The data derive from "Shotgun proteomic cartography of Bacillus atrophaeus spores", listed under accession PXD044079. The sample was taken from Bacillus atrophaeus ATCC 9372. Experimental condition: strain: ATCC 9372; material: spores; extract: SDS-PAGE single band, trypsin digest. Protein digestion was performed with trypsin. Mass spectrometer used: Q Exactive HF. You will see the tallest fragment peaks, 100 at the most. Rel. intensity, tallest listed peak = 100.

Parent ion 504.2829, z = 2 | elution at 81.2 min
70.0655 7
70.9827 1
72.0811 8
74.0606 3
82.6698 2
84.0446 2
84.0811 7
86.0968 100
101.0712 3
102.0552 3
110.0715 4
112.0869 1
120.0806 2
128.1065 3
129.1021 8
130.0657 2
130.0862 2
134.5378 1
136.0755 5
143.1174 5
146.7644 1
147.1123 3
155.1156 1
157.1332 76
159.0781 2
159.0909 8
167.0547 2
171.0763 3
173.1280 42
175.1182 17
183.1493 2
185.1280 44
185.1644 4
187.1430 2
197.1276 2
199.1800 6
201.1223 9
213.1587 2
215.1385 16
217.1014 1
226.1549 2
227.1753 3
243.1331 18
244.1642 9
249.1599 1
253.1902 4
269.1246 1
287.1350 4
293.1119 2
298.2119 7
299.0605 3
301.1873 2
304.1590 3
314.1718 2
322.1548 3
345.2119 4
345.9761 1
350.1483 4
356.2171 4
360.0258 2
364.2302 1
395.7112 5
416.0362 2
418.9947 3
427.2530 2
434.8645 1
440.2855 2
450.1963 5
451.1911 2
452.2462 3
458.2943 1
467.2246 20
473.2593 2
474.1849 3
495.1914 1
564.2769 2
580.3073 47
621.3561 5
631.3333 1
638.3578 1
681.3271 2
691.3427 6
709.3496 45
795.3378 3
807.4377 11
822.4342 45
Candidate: TVWYLTPK
Chance of being right: 95%
Mods: none
Chemical formula: C50H74N10O12
Calculated mass: 1006.5488 Da
Precursor mass error: +2.5 ppm
Backbone bonds with an ion: 6 of 7
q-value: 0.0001
Protein match: Permease (BATR1942_11425, A0ABM5LZM3)
Location: 188-195
Measured neutral mass: 1006.551 Da
Order not fixed by the main ion series: T1-V2
Peaks accounted for: 70.0655 imm(P); 72.0811 imm(V); 74.0606 a1; 84.0811 imm(K-NH3); 86.0968 imm(L/I); 129.1021 y1-H2O; 130.0862 y1-NH3; 136.0755 imm(Y); 147.1123 y1; 159.0909 imm(W); 173.1280 a2; 201.1223 b2; 226.1549 y2-H2O; 244.1642 y2; 345.2119 y3; 395.7112 y6-NH3++; 440.2855 y4-H2O; 458.2943 y4; 564.2769 WYLT internal; 621.3561 y5; 807.4377 y6